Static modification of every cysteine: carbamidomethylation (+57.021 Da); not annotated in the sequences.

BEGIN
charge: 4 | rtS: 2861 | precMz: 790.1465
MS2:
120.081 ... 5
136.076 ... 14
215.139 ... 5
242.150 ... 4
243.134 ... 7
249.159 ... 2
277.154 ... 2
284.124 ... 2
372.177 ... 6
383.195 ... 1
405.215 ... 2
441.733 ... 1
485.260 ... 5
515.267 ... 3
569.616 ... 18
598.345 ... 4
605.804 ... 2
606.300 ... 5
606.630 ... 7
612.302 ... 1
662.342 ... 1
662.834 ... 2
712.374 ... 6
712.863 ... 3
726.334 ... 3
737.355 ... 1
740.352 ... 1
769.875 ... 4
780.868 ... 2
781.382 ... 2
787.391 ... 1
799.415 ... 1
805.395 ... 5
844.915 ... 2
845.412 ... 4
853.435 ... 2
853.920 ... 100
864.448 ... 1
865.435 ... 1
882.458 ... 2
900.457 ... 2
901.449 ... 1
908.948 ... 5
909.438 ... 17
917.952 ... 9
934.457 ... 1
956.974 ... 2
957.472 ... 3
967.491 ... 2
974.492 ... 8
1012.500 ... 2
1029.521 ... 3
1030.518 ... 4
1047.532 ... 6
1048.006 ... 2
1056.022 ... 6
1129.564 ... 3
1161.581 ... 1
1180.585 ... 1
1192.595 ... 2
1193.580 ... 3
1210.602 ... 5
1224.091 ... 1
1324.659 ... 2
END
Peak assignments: 726.334 = y6 | 967.491 = y8 +LK | 1161.581 = y10 +GH | 1324.659 = y11 +Y | 662.834 = y11²⁺ | 769.875 = y13²⁺ +DV | 805.395 = y14²⁺ +A | 853.920 = y15²⁺ +P | 569.616 = y15³⁺ | 917.952 = y16²⁺ +Q | 612.302 = y16³⁺ | 974.492 = y17²⁺ +L | 1056.022 = y18²⁺ +Y | 1129.564 = y19²⁺ +F | 243.134 = b2 +LE | 372.177 = b3 +E | 485.260 = b4 +L | 598.345 = b5 +L | 799.415 = b7 +NS | 900.457 = b8 +T | 1047.532 = b9 +F | 1210.602 = b10 +Y | 844.915 = y15-H2O²⁺ | 845.412 = y15-NH3²⁺ | 908.948 = y16-H2O²⁺ | 909.438 = y16-NH3²⁺ | 882.458 = b8-H2O | 1029.521 = b9-H2O | 1030.518 = b9-NH3 | 1192.595 = b10-H2O | 1193.580 = b10-NH3 | 215.139 = a2 | 242.150 = int. LQ | 249.159 = int. YL-CO | 277.154 = int. YL | 284.124 = int. PAD | 383.195 = int. PADV | 405.215 = int. YLQ | 120.081 = immonium F | 136.076 = immonium Y
Interpretation: LEELLNSTFYLQPADVYGHLKANCFSK
Chance of being right: 99%
Mods: only the fixed ones
Formula: C144H217N35O43S
Precursor error: -0.7 ppm
Share of listed intensity explained: 84%
Backbone bonds with an ion: 16 of 26
Residues the ladder does not order: L1-E2, N6-S7, D15-V16, G18-H19, L20-K21, A22-K27

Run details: Experimental condition: run type: standard. Ions fragmented via HCD. Sample: chemically synthesised peptides.